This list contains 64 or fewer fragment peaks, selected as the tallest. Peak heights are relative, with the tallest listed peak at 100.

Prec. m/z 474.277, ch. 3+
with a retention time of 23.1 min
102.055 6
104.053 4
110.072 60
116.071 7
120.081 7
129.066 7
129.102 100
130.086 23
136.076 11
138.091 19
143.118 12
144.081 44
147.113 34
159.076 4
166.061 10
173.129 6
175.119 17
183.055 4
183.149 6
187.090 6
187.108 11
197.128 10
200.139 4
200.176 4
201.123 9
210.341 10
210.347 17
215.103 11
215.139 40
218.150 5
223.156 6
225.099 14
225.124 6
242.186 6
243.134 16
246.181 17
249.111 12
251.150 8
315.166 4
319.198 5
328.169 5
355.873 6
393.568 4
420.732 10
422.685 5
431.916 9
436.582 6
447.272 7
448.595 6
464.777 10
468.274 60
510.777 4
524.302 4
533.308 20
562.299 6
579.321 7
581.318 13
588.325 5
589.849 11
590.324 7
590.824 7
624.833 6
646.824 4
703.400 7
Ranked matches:
#1 LKEPIHAVVDTAK - 0.99
Modifications: none
Molecular formula: C64H109N17O19
Theoretical neutral mass: 1419.8086 Da
Intensity explained: 36%
Source protein: Uncharacterized protein YfjB (yfjB, O31557)
Residues: 335-347
Protein's organism: Bacillus subtilis
Neutral mass: 1419.809 Da
Order not shown by the fragments: E3-I5, A7-D10
What each peak is:
129.102 y1-18
110.072 imm(H)
147.113 y1
130.086 y1-17
581.318 y11-18^2
420.732 y8^2
201.123 y2-17
590.824 y11^2 isotope
703.400 y7
590.324 y11^2
242.186 b2
436.582 y12^3
102.055 imm(E)
319.198 y3
218.150 y2
200.139 y2-18

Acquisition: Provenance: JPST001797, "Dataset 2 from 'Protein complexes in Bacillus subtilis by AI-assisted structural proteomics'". The sample under study is from Bacillus subtilis subsp. subtilis str. 168. Sample conditions: strain: 168; material: cell debris (insoluble fraction); treatment: in-cell crosslinking with DSSO; fraction: SCX 14. Protein cleavage by trypsin. Data were collected on Q Exactive HF.